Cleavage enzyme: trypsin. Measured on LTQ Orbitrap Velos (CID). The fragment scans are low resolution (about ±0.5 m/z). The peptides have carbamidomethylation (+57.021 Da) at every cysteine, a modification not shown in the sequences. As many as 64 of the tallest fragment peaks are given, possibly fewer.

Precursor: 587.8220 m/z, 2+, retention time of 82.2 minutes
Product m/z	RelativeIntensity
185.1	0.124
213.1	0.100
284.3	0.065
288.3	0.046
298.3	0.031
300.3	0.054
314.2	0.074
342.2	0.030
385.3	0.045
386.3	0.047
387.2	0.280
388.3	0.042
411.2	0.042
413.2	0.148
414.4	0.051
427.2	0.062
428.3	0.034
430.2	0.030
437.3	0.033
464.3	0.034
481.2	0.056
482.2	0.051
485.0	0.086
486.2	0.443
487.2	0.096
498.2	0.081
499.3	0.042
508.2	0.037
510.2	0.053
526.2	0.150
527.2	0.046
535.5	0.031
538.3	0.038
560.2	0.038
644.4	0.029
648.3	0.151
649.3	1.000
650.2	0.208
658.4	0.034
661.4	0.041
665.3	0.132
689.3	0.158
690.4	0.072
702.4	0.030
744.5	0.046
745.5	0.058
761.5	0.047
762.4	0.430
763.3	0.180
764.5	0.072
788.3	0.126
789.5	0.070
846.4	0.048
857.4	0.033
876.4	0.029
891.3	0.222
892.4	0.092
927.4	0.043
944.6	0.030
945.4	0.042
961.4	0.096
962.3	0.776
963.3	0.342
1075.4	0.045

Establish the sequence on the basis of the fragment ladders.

Precursor neutral mass is 1173.629 Da (m/z 587.8220, charge state 2+).

Starting from water plus a proton (19.018), the y series reads from the C-terminus:
y 387.2: +368.2 = a stretch that the mass alone does not identify
y 486.2: +99.0 = V
y 649.3: +163.1 = Y
y 762.4: +113.1 = L/I
y 891.3: +128.9 = E
y 962.3: +71.0 = A
y 1075.4: +113.1 = L/I
From the end of the y ladder to the whole peptide (MH+): 99.2 = V

b ions: N-terminus first, starting mass one proton (1.007):
b2 213.1: +212.1 = a gap, perhaps D + P, or L/I + V
b3 284.3: +71.2 = A
b4 413.2: +128.9 = E
b5 526.2: +113.0 = L/I
b6 689.3: +163.1 = Y
b7 788.3: +99.0 = V
From: last b ion; to: whole peptide (MH+ - H2O); difference: 368.3 = a stretch that the mass alone does not identify

Combined: VLAELYV[368.2 Da]. These steps give only the mass of each gap. Mass does not tell L from I, so L stands for either.

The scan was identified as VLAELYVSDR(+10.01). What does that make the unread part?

368.2: SDR(+10.01), 368.168 by calculation
Its calculated mass is 1173.627 Da, and the precursor gives 1173.629.

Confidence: confident
Annotation:
y5	649.3
y8	962.3
y4	486.2
y6	762.4
y8 iso1	963.3
y3	387.2
y7	891.3
y5 iso1	650.2
y6 iso1	763.3
b6	689.3
b5	526.2
b4	413.2
b7	788.3
y1 or a2	185.1
b2	213.1
y4 iso1	487.2
y7 iso1	892.4
b6 iso1	690.4
b7 iso1	789.5
b3	284.3
b4 iso1	414.4
b5 iso1	527.2
y9	1075.4
y8-NH3	945.4
y3 iso1	388.3
a6	661.4
y9²⁺	538.3
b5-H2O	508.2
b8-H2O	857.4